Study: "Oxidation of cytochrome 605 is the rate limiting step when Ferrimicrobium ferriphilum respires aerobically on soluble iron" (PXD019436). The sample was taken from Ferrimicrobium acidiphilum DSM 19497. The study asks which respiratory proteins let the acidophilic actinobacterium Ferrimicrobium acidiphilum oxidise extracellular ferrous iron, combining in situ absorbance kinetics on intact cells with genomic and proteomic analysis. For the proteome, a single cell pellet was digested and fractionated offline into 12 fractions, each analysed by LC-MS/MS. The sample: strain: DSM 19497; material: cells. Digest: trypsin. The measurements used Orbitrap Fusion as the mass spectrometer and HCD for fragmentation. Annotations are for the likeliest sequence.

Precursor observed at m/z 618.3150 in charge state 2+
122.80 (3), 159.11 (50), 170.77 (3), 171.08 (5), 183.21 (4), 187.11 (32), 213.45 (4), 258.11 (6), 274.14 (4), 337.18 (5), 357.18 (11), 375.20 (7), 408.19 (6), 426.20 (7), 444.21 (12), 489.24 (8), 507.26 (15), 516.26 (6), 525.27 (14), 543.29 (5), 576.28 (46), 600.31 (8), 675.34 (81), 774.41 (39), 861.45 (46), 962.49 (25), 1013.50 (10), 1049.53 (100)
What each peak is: 375.20 y3 +AER, 489.24 y4 +N, 576.28 y5 +S, 675.34 y6 +V, 774.41 y7 +V, 962.49 y9 +TS, 1049.53 y10 +S, 525.27 y10(2+), 187.11 b2 +SV, 274.14 b3 +S, 516.26 y10-H2O(2+), 357.18 b4-H2O, 444.21 b5-H2O, 159.11 a2
Leading candidate: SVSTSVVSNAER
Conf.: 0.99
Mods: none
Calculated monoisotopic mass: 1234.6153 Da
Explained intensity: 77%
Bonds covered: 7 of 11
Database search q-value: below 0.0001
Observed mass: 1234.615 Da
Order not shown by the fragments: S1-V2, T4-S5, A10-R12